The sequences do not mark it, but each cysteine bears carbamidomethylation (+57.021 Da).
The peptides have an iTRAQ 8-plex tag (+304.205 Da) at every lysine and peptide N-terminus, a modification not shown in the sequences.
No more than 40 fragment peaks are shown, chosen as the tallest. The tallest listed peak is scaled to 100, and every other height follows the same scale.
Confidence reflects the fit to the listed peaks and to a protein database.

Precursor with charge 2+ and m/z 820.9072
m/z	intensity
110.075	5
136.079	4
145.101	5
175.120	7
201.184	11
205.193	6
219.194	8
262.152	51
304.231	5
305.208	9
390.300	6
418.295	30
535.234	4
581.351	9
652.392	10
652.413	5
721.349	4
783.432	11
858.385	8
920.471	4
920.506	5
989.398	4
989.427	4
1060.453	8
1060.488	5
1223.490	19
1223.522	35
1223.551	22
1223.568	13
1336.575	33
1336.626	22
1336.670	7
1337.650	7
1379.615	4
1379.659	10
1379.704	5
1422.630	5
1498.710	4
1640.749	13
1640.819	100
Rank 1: IYAMHWGTDSR [0.99]
Modifications: only the fixed ones | Chemical formula: C66[13C]7H109N20[15N]O20S | Monoisotopic mass: 1639.8084 Da | Mass error: -5.2 ppm | Intensity explained: 56% | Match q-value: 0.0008 | Residues the ladder does not order: W6-D9
Assigned peaks:
ion	m/z
y1	175.120
y2	262.152
a1	390.300
b1	418.295
b2	581.351
b3	652.392
b4	783.432
y7	858.385
b5	920.506
y8	989.427
y9	1060.453
y10	1223.522
b9	1379.659
p	1640.819

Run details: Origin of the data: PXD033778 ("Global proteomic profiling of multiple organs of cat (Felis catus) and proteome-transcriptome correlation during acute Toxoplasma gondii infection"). The sample material stems from Felis catus. Experimental condition: time: 7 days post-infection. The enzyme used for digestion was trypsin. The instrument was TripleTOF 5600.